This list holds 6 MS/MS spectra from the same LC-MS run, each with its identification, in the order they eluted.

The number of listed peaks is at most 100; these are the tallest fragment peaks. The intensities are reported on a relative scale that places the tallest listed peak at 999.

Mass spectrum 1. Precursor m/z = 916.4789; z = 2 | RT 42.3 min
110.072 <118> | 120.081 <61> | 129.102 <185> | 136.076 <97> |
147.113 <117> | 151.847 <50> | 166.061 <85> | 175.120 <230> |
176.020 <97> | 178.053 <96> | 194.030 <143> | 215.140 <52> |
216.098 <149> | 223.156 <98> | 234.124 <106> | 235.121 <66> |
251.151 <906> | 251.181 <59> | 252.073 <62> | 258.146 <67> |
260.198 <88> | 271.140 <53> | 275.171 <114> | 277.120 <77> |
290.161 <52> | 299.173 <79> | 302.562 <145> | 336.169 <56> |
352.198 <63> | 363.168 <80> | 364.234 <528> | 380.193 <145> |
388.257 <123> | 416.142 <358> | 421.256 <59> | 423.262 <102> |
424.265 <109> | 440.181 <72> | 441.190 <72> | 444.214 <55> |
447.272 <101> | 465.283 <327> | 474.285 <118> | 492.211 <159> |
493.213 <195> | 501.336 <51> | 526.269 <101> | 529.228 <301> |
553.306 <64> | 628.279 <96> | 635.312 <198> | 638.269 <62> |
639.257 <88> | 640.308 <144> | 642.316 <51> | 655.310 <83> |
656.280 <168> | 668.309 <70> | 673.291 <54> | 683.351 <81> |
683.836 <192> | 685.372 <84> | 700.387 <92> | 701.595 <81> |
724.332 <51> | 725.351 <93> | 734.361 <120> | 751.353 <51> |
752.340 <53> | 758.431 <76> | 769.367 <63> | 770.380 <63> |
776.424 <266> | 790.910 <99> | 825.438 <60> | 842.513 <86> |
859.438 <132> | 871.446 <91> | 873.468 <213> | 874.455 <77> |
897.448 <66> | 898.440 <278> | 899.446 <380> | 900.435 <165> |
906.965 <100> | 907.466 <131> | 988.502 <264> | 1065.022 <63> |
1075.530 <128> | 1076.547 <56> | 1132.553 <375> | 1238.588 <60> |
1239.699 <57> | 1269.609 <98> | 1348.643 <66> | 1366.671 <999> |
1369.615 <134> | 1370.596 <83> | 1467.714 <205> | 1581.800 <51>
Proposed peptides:
1. LHITPHGSPDSSQSVIR with an M+1 precursor, firm
Explained peaks: immonium H 110.072; y1 175.120; IT internal 215.140; SQ internal 216.098; a2 223.156; PH internal 235.121; b2 251.151; TPH internal 336.169; HIT internal 352.198; b3 364.234; b4-H2O 447.272; b4 465.283; y12++ 635.312; y13++ 683.836; y14-H2O++ 725.351; y14++ 734.361; y7 776.424; y15++ 790.910; b8-H2O 825.438; y16++ 859.438; precursor-H2O++ 906.965; precursor-NH3++ 907.466; y9 988.502; y10 1075.530; y11 1132.553; y12 1269.609; y13-H2O 1348.643; y13 1366.671; y14 1467.714

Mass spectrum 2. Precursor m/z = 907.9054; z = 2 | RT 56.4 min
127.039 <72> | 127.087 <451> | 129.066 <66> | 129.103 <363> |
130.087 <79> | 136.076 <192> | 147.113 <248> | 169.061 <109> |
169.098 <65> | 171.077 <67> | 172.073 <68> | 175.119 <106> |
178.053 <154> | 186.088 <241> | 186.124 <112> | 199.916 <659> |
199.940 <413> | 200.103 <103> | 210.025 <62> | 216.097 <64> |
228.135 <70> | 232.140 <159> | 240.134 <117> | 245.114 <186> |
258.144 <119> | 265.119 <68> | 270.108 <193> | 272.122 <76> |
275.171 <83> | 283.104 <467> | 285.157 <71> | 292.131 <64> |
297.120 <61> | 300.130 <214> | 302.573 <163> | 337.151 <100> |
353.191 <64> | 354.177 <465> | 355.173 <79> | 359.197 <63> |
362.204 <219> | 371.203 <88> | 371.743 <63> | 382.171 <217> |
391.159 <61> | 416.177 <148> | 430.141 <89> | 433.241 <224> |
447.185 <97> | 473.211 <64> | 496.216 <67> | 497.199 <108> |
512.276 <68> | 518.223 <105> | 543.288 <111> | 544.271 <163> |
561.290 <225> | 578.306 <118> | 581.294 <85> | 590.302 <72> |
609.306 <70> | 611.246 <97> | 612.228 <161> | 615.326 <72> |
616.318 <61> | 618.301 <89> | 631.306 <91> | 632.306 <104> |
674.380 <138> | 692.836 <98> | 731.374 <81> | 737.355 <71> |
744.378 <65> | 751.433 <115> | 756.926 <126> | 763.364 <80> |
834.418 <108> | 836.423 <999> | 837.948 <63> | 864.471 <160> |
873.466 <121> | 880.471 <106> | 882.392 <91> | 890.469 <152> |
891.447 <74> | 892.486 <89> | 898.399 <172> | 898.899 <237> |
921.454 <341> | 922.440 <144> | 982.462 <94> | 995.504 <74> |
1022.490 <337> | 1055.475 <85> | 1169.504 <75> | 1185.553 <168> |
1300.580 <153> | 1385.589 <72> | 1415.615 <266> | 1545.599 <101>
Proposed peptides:
1. QGNVDDYTSC(cam)IQASQK with an M+1 precursor, firm
Explained peaks: y1-H2O 129.103; y1-NH3 130.087; immonium Y 136.076; y1 147.113; b2-NH3 169.061; b2 186.088; y2-NH3 258.144; y2 275.171; b3-NH3 283.104; b3 300.130; y3 362.204; b4-NH3 382.171; y4 433.241; b5-H2O 496.216; b5-NH3 497.199; y5-H2O 543.288; y5-NH3 544.271; y5 561.290; b6-H2O 611.246; b6-NH3 612.228; y6 674.380; y7 834.418; precursor-H2O++ 898.399; precursor-NH3++ 898.899; y8 921.454; y9 1022.490; y10 1185.553; y11 1300.580; y12 1415.615

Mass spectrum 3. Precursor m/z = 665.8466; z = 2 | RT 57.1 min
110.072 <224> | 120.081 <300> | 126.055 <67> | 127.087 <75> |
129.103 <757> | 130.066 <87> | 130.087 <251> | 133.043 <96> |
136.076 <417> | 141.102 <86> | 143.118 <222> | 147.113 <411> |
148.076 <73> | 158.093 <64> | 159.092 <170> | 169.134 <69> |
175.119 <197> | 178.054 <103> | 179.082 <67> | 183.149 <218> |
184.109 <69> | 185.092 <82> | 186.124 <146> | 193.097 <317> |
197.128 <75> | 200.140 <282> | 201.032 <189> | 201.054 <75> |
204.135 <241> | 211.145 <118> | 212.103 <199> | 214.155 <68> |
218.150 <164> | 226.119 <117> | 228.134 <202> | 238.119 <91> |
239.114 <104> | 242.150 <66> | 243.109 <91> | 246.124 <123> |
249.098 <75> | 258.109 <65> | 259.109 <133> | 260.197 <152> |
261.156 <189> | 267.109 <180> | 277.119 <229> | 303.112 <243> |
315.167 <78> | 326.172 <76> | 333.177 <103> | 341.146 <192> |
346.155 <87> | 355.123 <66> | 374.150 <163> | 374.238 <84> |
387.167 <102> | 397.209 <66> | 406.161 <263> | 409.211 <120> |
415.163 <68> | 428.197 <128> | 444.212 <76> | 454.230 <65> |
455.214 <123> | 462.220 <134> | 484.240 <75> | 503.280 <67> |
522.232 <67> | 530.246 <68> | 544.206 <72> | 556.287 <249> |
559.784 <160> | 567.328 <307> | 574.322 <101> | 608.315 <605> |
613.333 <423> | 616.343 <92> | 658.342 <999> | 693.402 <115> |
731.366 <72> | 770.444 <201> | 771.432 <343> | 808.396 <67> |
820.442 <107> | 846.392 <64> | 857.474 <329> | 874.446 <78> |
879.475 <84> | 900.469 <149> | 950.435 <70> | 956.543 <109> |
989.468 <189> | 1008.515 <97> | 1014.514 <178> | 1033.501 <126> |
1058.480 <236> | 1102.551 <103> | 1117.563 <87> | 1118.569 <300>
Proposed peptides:
1. MGNAVSPVAELNK with an M+1 precursor, good
Explained peaks: y1-H2O 129.103; y1-NH3 130.087; y1 147.113; y2 261.156; b3 303.112; a4 346.155; b4 374.150; y3 374.238; y4 503.280; y5 574.322; y7 770.444; y8 857.474; y9 956.543

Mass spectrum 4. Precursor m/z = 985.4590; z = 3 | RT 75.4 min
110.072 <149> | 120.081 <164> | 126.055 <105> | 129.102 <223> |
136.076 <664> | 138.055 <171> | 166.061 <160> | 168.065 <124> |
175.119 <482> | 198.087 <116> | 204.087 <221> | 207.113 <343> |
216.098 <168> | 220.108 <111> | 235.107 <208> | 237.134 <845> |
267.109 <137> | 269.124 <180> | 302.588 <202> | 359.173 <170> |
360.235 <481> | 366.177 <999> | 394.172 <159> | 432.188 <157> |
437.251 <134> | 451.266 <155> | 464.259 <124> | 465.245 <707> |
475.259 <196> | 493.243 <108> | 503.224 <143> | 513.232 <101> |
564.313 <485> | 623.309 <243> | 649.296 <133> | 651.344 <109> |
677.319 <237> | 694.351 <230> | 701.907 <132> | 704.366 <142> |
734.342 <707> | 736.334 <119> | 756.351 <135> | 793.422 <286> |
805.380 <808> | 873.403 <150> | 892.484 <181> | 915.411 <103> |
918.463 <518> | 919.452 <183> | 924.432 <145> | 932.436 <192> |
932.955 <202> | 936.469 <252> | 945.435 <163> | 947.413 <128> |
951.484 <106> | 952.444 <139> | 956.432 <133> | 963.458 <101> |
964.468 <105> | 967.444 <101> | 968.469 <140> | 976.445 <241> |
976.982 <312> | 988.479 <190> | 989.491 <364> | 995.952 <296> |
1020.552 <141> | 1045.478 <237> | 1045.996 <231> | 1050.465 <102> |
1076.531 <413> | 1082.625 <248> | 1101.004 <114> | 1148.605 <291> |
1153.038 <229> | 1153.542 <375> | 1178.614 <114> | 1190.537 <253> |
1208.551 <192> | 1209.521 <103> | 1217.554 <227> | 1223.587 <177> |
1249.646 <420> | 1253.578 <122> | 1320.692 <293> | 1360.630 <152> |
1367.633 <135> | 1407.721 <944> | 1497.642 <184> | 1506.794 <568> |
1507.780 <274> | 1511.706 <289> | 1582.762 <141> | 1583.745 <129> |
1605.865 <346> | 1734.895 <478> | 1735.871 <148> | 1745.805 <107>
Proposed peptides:
1. YAGGTAQSQVSGTYAGSGSFSALAGSDDGKR with an M+1 precursor, firm
Explained peaks: immonium F 120.081; immonium Y 136.076; y1 175.119; GGT-H2O internal 198.087; a2 207.113; GGT internal 216.098; b2 235.107; y3 360.235; b5-H2O 432.188; y4 475.259; b6-H2O 503.224; b7 649.296; y6 677.319; y7 734.342; b8 736.334; y16++ 756.351; y8 805.380; y18++ 873.403; y19-NH3++ 915.411; y9 918.463; b10-H2O 945.435; y20++ 952.444; b10 963.458; b10 isotope 964.468; y10 989.491; y21++ 995.952; y22++ 1045.478; b11 1050.465; y11 1076.531; y23-NH3++ 1101.004; y24++ 1153.038; y24++ isotope 1153.542; b13-H2O 1190.537; b13 1208.551; y12 1223.587; y14 1367.633; y16 1511.706; y17 1582.762; y18 1745.805

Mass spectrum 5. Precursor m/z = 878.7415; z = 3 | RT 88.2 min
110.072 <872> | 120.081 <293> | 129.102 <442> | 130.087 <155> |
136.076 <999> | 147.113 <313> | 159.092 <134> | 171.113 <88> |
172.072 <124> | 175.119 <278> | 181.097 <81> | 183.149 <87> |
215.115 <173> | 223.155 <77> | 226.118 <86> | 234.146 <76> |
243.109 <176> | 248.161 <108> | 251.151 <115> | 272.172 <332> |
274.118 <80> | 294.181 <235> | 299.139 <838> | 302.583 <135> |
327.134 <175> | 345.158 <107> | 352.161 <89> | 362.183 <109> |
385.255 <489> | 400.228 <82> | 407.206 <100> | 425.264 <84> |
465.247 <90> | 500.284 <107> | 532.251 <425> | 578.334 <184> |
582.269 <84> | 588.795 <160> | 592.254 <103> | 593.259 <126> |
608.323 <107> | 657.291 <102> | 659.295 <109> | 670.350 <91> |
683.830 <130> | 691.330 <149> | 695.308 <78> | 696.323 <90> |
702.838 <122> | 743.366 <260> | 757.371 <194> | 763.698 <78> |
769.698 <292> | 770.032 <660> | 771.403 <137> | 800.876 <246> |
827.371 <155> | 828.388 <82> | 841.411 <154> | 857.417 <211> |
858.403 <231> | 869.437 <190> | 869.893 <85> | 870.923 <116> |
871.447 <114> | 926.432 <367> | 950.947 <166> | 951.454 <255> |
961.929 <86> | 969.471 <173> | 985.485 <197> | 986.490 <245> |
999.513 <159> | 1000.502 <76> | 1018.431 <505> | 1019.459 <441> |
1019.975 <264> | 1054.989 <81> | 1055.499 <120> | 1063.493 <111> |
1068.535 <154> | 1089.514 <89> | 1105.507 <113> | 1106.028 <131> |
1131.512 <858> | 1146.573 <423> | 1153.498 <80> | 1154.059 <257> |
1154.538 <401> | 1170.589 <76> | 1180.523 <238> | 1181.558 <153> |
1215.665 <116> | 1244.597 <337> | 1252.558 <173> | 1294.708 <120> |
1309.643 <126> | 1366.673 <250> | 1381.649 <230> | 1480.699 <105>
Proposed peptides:
1. YYPTAHGEYAVHILC(cam)DNEDIPR with an M+1 precursor, firm
Explained peaks: immonium H 110.072; immonium Y 136.076; y1 175.119; y2 272.172; a2 299.139; b2 327.134; y3 385.255; PTAH internal 407.206; y4 500.284; y11++ 691.330; b12++ 695.308; y6 743.366; y20+++ 769.698; y20+++ isotope 770.032; y7 858.403; y16++ 950.947; y16++ isotope 951.454; y8 1018.431; y17++ 1019.459; y18++ 1054.989; y18++ isotope 1055.499; y19++ 1105.507; y9 1131.512; b10 1153.498; y20++ 1154.059; y10 1244.597; b11 1252.558; y11 1381.649; y12 1480.699

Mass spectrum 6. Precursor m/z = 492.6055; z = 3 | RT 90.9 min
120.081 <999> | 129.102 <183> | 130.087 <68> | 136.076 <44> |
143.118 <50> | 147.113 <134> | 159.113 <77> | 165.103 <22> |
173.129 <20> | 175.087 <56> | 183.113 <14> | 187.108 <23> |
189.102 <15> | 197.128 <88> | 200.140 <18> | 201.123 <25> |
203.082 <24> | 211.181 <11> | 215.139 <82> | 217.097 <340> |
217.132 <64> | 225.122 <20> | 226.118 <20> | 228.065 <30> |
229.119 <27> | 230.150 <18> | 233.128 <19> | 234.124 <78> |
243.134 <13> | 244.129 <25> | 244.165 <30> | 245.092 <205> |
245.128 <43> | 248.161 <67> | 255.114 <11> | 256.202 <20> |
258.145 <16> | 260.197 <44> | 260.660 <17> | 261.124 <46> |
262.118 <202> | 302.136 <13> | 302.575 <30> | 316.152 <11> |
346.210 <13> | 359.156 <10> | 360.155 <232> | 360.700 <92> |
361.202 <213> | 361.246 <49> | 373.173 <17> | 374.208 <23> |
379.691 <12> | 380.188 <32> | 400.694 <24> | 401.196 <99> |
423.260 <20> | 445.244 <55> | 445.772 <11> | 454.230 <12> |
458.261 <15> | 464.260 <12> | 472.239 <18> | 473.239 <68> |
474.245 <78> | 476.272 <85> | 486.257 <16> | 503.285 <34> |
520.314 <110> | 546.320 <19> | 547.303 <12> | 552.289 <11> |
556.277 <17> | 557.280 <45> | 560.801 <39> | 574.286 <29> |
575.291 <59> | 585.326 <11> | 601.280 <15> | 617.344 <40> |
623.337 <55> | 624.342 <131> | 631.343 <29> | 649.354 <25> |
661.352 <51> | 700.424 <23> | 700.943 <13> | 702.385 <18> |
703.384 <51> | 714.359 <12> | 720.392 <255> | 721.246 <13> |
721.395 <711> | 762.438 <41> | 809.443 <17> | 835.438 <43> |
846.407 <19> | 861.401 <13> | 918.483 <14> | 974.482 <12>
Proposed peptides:
1. Q(deam)LLDDKLEPYLK, good
Explained peaks: y1-H2O 129.102; y1-NH3 130.087; immonium Y 136.076; y1 147.113; a2 215.139; b2-H2O 225.122; b2 243.134; y2 260.197; y4++ 260.660; y3 423.260; y7++ 445.772; y8++ 503.285; y4 520.314; y9-NH3++ 552.289; y9++ 560.801; y10++ 617.344; y5-H2O 631.343; y5 649.354; b6 714.359; y6 762.438; b7-H2O 809.443

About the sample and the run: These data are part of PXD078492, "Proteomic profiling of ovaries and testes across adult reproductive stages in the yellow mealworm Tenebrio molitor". Organism: Tenebrio molitor. Gonad proteins digested to peptides; EASY-nLC 1200 with C18 trap and 15 cm analytical column, 120-min gradient, Q Exactive HF, data-dependent acquisition. Sample details: material: ovary; time: 1 days post-eclosion. Digestion was done with trypsin. The instrument in this experiment was Q Exactive HF; ions were fragmented by HCD.